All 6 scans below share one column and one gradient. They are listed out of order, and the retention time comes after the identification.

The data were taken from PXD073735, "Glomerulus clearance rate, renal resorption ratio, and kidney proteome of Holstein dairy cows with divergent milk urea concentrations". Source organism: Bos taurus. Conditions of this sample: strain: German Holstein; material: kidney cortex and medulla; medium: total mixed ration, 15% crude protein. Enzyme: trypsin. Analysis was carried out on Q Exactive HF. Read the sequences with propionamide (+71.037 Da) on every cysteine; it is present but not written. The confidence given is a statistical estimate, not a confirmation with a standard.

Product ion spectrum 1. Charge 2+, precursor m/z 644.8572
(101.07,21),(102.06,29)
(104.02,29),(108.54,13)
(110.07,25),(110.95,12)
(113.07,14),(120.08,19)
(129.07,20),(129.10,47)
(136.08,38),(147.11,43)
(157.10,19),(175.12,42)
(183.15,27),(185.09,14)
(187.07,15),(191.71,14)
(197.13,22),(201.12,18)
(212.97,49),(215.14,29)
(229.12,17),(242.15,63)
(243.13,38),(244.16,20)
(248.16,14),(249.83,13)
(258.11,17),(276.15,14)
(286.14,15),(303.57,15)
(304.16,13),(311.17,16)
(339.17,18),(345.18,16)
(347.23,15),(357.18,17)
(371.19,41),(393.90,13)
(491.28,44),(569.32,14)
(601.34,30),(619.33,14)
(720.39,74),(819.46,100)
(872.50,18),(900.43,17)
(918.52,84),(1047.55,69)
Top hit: GAIQ(+0.98)VVTQGSSLK, 99%
What each peak is: 147.11 is y_1, 347.23 is y_3, 491.28 is y_5, 619.33 is y_6, 720.39 is y_7, 819.46 is y_8, 918.52 is y_9, 1047.55 is y_10, 129.07 is b_2, 242.15 is b_3, 371.19 is b_4, 569.32 is b_6, 129.10 is y_1-H2O, 601.34 is y_6-H2O, 101.07 is a_2, 201.12 is int. VT, 215.14 is int. IQ(+0.98)-CO, 229.12 is int. Q(+0.98)V, 243.13 is int. IQ(+0.98), 345.18 is int. GSSL
Recorded at 45.2 min

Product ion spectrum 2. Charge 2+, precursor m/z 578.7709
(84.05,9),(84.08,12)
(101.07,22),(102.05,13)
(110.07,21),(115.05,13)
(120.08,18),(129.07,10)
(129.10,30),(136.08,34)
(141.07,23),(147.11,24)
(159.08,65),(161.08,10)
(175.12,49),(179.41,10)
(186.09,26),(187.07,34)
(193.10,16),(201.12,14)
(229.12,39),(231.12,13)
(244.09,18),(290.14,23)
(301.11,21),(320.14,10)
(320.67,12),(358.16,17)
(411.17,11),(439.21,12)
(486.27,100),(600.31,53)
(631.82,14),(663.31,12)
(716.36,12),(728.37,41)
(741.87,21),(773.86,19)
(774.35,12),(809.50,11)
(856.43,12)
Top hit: GGADQQNPVDR, 99%
What each peak is: 175.12 is y_1, 290.14 is y_2, 486.27 is y_4, 600.31 is y_5, 728.37 is y_6, 856.43 is y_7, 115.05 is b_2, 186.09 is b_3, 301.11 is b_4, 411.17 is b_5-H2O, 244.09 is int. GAD, 84.05 is imm. Q-NH3, 101.07 is imm. Q
Recorded at 14.8 min

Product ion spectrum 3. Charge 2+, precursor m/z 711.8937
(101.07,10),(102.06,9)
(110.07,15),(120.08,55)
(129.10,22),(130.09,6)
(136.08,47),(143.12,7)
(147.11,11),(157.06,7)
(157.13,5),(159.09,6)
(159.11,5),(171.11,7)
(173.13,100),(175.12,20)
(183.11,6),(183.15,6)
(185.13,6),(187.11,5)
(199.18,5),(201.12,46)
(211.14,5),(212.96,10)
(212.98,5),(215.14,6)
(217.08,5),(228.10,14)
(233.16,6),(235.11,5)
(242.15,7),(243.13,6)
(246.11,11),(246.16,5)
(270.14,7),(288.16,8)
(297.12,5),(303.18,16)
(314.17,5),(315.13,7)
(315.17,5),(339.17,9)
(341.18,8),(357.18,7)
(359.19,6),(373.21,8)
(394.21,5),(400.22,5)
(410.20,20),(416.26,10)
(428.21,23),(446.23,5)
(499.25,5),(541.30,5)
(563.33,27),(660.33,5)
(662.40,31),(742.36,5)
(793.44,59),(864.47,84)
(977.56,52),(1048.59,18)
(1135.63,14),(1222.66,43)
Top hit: SISSALAMVFLGAR, 99%
What each peak is: 175.12 is y_1, 246.16 is y_2, 303.18 is y_3, 416.26 is y_4, 563.33 is y_5, 662.40 is y_6, 793.44 is y_7, 864.47 is y_8, 977.56 is y_9, 1048.59 is y_10, 1135.63 is y_11, 1222.66 is y_12, 201.12 is b_2, 288.16 is b_3, 446.23 is b_5, 183.11 is b_2-H2O, 270.14 is b_3-H2O, 357.18 is b_4-H2O, 428.21 is b_5-H2O, 541.30 is b_6-H2O, 173.13 is a_2, 143.12 is int. LG-CO, 157.13 is int. AL-CO, 171.11 is int. LG, 185.13 is int. AL, 228.10 is int. SSA-H2O, 242.15 is int. LGA, 246.11 is int. SSA, 359.19 is int. ISSA, 120.08 is imm. F
Recorded at 82.8 min

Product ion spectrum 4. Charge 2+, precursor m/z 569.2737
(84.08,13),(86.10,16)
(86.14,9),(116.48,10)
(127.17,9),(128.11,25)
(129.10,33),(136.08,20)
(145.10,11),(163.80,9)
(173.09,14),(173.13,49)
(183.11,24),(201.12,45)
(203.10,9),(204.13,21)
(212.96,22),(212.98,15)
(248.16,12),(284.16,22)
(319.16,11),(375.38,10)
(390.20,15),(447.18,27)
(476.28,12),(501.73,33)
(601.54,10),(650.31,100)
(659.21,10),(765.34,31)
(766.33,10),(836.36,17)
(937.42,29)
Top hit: VTTADPYAN(+0.98)GK, 99%
What each peak is: 204.13 is y_2, 319.16 is y_3, 390.20 is y_4, 650.31 is y_6, 765.34 is y_7, 836.36 is y_8, 937.42 is y_9, 201.12 is b_2, 129.10 is y_1-H2O, 183.11 is b_2-H2O, 284.16 is b_3-H2O, 173.13 is a_2, 145.10 is int. TA-CO, 173.09 is int. TA, 203.10 is int. TT, 447.18 is int. ADPY, 84.08 is imm. K-NH3, 136.08 is imm. Y
Recorded at 22.1 min

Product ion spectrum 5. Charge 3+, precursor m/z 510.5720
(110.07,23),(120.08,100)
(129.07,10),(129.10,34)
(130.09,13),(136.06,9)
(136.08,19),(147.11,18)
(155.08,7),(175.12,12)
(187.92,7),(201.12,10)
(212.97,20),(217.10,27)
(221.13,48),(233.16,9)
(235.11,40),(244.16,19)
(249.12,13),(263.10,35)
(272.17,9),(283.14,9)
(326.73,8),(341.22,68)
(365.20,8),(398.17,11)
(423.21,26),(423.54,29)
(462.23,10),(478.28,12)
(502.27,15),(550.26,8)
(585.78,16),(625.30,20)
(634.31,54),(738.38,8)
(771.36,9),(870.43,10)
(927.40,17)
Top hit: FDPGQDTYQHPPK, 99%
What each peak is: 147.11 is y_1, 244.16 is y_2, 341.22 is y_3, 478.28 is y_4, 870.43 is y_7, 585.78 is y_10++, 634.31 is y_11++, 423.21 is y_11+++, 263.10 is b_2, 129.10 is y_1-H2O, 130.09 is y_1-NH3, 625.30 is y_11-H2O++, 235.11 is a_2, 155.08 is int. PG, 283.14 is int. PGQ, 398.17 is int. DPGQ, 110.07 is imm. H, 120.08 is imm. F, 136.08 is imm. Y, 423.54 is y_11+++ M+1
Recorded at 29.4 min

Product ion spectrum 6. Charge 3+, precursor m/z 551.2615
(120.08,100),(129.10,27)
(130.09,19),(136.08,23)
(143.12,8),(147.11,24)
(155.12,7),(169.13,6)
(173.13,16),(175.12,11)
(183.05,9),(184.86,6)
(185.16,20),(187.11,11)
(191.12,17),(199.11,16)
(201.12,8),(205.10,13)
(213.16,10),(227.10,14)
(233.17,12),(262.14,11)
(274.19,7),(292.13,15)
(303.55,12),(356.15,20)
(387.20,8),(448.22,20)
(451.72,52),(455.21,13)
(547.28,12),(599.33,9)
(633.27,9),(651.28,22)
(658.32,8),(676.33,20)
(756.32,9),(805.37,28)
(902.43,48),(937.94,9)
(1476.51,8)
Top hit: FGSLMDVPEEVWDK, 99%
What each peak is: 147.11 is y_1, 262.14 is y_2, 448.22 is y_3, 547.28 is y_4, 676.33 is y_5, 805.37 is y_6, 902.43 is y_7, 451.72 is y_7++, 205.10 is b_2, 292.13 is b_3, 651.28 is b_6, 129.10 is y_1-H2O, 130.09 is y_1-NH3, 658.32 is y_5-H2O, 387.20 is b_4-H2O, 633.27 is b_6-H2O, 173.13 is int. SL-CO, 199.11 is int. PE-CO, 201.12 is int. SL, 227.10 is int. PE, 356.15 is int. PEE, 455.21 is int. VPEE, 756.32 is int. PEEVWD, 120.08 is imm. F
Recorded at 79.6 min